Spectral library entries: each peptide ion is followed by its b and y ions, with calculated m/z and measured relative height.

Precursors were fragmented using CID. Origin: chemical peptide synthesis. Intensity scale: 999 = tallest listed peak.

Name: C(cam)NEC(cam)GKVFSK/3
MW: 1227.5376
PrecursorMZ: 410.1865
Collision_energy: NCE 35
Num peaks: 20
147.113 20 y1
191.110 10 y3^2
234.145 30 y2
240.644 20 y4^2
275.081 40 b2
304.692 20 y5^2
333.203 60 y6^2
375.139 20 b6^2
381.213 110 y3
404.123 999 b3
413.218 10 y7^2
424.673 30 b7^2
477.739 230 y8^2
480.282 80 y4
498.207 40 b8^2
534.761 180 y9^2
541.723 30 b9^2
564.154 20 b4
608.377 10 y5
665.398 10 y6

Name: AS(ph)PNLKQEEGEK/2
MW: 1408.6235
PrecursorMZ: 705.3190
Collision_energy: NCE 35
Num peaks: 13
333.177 40 y3
462.219 50 y4
563.223 20 b5
586.301 999 y10^2
591.262 10 y5
632.266 10 b11^2
669.800 10 y11^2
719.321 40 y6
847.416 50 y7
948.419 20 b8
960.500 10 y8
1077.461 20 b9
1263.525 20 b11

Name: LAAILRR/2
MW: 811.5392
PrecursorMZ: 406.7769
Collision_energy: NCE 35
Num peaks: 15
175.119 999 y1
185.128 709 b2
256.166 480 b3
279.198 200 y4^2
314.716 929 y5^2
319.721 10 b6^2
331.220 170 y2
350.235 809 y6^2
369.250 230 b4
444.304 470 y3
482.334 50 b5
557.388 220 y4
628.425 360 y5
638.435 939 b6
699.462 90 y6

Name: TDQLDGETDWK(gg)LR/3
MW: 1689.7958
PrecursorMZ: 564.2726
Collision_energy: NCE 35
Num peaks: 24
175.119 30 y1
217.082 190 b2
265.674 10 y3^2
288.203 110 y2
345.140 120 b3
358.714 120 y4^2
416.227 50 y5^2
458.225 180 b4
466.751 130 y6^2
530.341 140 y3
531.272 110 y7^2
573.251 30 b5
617.297 669 y9^2
630.273 30 b6
673.839 380 y10^2
702.307 40 b11^2
716.420 130 y4
737.868 999 y11^2
759.316 80 b7
795.381 120 y12^2
831.447 50 y5
860.363 10 b8
932.495 40 y6
975.390 30 b9

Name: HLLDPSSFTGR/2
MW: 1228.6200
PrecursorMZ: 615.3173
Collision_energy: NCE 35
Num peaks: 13
251.150 440 b2
364.234 60 b3
479.261 529 b4
480.257 110 y4
546.788 20 y10^2
567.289 10 y5
654.321 10 y6
750.378 10 b7
751.373 999 y7
866.400 280 y8
897.446 10 b8
979.484 719 y9
1092.568 90 y10

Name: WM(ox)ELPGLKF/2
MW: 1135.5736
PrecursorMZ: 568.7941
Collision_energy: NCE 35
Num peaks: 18
166.086 40 y1
294.181 210 y2
334.122 170 b2
402.237 20 y7^2
407.265 30 y3
463.165 160 b3
464.287 80 y4
475.754 20 y8^2
486.255 120 b8^2
561.340 999 y5
576.249 110 b4
673.301 10 b5
674.424 130 y6
730.323 40 b6
803.466 559 y7
843.407 420 b7
950.502 100 y8
971.502 60 b8

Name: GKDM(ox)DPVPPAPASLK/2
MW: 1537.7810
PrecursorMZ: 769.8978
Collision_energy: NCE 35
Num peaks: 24
301.151 20 b3
347.229 20 y3
448.186 10 b4
515.319 180 y5
546.308 20 y11^2
563.213 430 b5
586.356 30 y6
660.266 10 b6
677.340 20 y13^2
683.409 60 y7
696.845 90 b14^2
741.387 50 y14^2
759.334 480 b7
780.461 999 y8
856.387 20 b8
879.530 20 y9
976.583 779 y10
1024.477 150 b10
1091.609 60 y11
1192.567 30 b12
1238.645 50 y12
1279.599 20 b13
1353.672 40 y13
1392.683 60 b14

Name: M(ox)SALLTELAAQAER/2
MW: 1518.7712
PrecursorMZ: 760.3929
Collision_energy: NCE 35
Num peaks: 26
235.075 80 b2
304.162 100 y2
306.112 130 b3
375.199 240 y3
419.196 150 b4
503.257 400 y4
532.280 180 b5
551.299 20 y10^2
574.294 759 y5
607.841 20 y11^2
633.328 80 b6
643.359 20 y12^2
645.331 639 y6
686.875 100 y13^2
875.454 210 b8
887.458 390 y8
946.491 290 b9
988.506 999 y9
1017.529 220 b10
1101.590 509 y10
1145.587 200 b11
1214.674 190 y11
1216.624 120 b12
1285.711 50 y12
1345.667 70 b13
1372.743 30 y13

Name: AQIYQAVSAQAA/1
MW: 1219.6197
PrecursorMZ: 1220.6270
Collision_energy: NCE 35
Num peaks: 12
476.250 20 b4
617.325 10 y7
675.346 50 b6
745.384 20 y8
774.414 180 b7
861.446 120 b8
908.447 20 y9
932.484 310 b9
1021.531 20 y10
1060.542 380 b10
1131.579 999 b11
1149.590 30 y11

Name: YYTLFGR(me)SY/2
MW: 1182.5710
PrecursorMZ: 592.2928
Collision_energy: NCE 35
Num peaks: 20
182.081 30 y1
269.113 90 y2
327.134 330 b2
378.706 10 y6^2
428.182 240 b3
429.229 60 y7^2
439.230 70 y3
458.240 20 b7^2
496.251 699 y4
501.756 100 b8^2
510.761 20 y8^2
541.266 160 b4
643.320 849 y5
688.334 260 b5
745.356 30 b6
756.404 330 y6
857.452 999 y7
915.472 250 b7
1002.504 150 b8
1020.515 30 y8